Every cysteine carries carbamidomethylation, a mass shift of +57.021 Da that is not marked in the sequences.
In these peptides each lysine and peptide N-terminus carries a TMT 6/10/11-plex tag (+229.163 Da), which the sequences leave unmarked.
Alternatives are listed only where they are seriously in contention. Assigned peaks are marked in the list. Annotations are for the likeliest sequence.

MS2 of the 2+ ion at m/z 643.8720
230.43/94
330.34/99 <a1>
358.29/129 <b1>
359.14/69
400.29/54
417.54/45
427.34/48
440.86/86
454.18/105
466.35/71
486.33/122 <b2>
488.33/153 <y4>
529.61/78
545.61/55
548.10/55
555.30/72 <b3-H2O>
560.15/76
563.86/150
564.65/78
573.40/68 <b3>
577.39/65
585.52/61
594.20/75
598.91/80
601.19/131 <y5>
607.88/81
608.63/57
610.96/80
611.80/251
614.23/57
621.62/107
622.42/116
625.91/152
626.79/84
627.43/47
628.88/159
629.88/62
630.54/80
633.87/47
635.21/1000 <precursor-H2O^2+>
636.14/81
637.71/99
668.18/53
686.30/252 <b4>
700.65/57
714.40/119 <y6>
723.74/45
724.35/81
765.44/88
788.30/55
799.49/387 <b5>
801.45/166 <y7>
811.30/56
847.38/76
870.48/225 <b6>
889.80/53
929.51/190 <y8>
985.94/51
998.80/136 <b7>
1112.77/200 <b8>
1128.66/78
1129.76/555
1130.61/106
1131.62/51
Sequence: QQSLLAQNR
Confidence: 0.99
Mods: only the fixed ones
Elemental formula: C51[13C]4H96N17[15N]O17
Bond coverage: 8 of 8
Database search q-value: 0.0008
Protein: non-specific serine/threonine protein kinase (PAPYR_1047, A0ABQ8UTG0)
Location: 923-931

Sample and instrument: The biological material was derived from Paratrimastix pyriformis. Recorded for this sample: material: cells; tmt channels: differential centrifugation subcellular fractions (LOPIT). Peptides were generated by digestion with trypsin. Mass spectrometer: Orbitrap Fusion. Fragmentation method: CID. Fragments were measured at unit resolution, so match them within 0.5 m/z.